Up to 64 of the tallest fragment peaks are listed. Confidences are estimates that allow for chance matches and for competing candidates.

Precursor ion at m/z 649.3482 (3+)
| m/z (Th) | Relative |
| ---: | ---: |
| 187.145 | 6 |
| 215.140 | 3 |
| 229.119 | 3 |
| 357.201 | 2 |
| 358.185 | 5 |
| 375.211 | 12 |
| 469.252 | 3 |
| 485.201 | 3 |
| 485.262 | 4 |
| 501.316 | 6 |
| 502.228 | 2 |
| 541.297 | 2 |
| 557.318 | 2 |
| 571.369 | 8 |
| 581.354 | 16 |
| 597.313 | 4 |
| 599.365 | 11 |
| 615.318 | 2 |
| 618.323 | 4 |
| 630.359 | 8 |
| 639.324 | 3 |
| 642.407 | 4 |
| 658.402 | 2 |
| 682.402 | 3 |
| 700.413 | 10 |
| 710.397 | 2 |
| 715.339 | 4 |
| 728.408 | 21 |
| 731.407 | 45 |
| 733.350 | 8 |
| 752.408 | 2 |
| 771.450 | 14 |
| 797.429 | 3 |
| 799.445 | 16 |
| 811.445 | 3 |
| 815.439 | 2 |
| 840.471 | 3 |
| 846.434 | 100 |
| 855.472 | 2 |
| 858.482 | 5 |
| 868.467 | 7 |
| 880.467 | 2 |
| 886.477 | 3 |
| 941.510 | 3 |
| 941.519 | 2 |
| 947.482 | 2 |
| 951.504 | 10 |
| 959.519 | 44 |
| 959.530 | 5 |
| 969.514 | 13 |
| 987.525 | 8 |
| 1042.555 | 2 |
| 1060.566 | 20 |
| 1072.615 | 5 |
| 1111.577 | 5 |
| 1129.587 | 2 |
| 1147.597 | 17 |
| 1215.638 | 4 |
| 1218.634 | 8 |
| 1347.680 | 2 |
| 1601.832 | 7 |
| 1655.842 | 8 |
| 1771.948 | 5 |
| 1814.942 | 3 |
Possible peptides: {"RNSKLEASTIDTERVNL": "secure, 99%"}
Formula: C80H140N26O30; Share of listed intensity explained: 81%; Bond coverage: 13 of 16; Protein match: Cytochrome b-c1 complex subunit 1, mitochondrial (ucr-1, P98080); Location: 142-158; Taxon: Caenorhabditis elegans; Residues whose order the peaks leave open: N2-S3, K4-L5, V15-N16
Annotated peaks: 846.434 -> y7; 731.407 -> y6; 959.519 -> y8; 728.408 -> b6; 1060.566 -> y9; 1147.597 -> y10; 799.445 -> b7; 581.354 -> b5-H2O; 771.450 -> a7; 969.514 -> b9-H2O; 599.365 -> b5; 700.413 -> a6; 571.369 -> a5; 987.525 -> b9; 1218.634 -> y11; 630.359 -> y5; 868.467 -> b8-H2O; 1601.832 -> b14; 501.316 -> y4; 187.145 -> internal TI-CO; 358.185 -> b3; 959.530 -> a9; 858.482 -> a8; 597.313 -> y16 3+; 485.262 -> b9-H2O 2+; 1215.638 -> b11; 886.477 -> b8; 215.140 -> internal TI; 1814.942 -> b16; 941.510 -> y8-H2O; 469.252 -> b4-NH3; 229.119 -> y2-NH3; 1129.587 -> y10-H2O; 357.201 -> y6-H2O 2+; 1347.680 -> y12; 502.228 -> internal DTER; 1042.555 -> y9-H2O; 710.397 -> b6-H2O

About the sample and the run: Sample organism: Caenorhabditis elegans. The sample: strain: syp-4::ha(ie29); gfp::cosa-1(meIs8); genotype: HA-tagged SYP-4, GFP-tagged COSA-1; material: meiotic nuclei from germline; time: young adult (48 hours after L1); medium: peptone-enriched nematode growth medium with E. coli OP50; treatment: bait: anti-HA antibody (SYP-4::HA); extract: anti-HA immunoprecipitation, in-gel digestion. Peptides were produced with chymotrypsin as the protease.